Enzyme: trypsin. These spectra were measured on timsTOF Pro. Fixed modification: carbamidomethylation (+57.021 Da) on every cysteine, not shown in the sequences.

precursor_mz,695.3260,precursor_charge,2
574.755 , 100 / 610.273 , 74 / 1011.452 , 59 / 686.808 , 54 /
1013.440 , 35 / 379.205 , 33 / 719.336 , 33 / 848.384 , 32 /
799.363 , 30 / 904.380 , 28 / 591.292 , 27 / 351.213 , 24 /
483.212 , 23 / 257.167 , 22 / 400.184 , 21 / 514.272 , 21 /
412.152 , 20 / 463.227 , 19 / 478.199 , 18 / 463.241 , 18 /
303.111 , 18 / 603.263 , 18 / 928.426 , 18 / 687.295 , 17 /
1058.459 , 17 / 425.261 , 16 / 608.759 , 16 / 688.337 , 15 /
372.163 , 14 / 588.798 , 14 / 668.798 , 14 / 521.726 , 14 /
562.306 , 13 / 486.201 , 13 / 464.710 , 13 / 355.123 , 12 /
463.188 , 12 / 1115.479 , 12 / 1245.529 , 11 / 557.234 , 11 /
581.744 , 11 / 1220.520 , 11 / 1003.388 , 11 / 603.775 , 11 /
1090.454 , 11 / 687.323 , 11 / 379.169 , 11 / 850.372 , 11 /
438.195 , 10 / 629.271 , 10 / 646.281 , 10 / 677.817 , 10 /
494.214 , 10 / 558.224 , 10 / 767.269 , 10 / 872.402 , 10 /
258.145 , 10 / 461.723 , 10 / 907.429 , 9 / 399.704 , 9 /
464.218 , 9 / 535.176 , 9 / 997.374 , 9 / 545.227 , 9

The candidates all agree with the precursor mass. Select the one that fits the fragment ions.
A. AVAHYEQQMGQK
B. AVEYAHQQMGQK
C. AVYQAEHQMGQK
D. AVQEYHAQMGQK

Option A, AVAHYEQQMGQK.

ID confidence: 0.99
Matched peaks: [(258.145, "y2-17"), (351.213, "a4"), (372.163, "internal-AHY"), (379.205, "b4"), (400.184, "b7(2+)"), (463.227, "y4"), (464.218, "b8(2+)"), (558.224, "internal-HYEQ"), (574.755, "y9(2+)"), (591.292, "y5"), (610.273, "y10(2+)"), (686.808, "parent-17(2+)"), (719.336, "y6"), (799.363, "b7"), (848.384, "y7"), (1011.452, "y8"), (1058.459, "b9"), (1115.479, "b10")]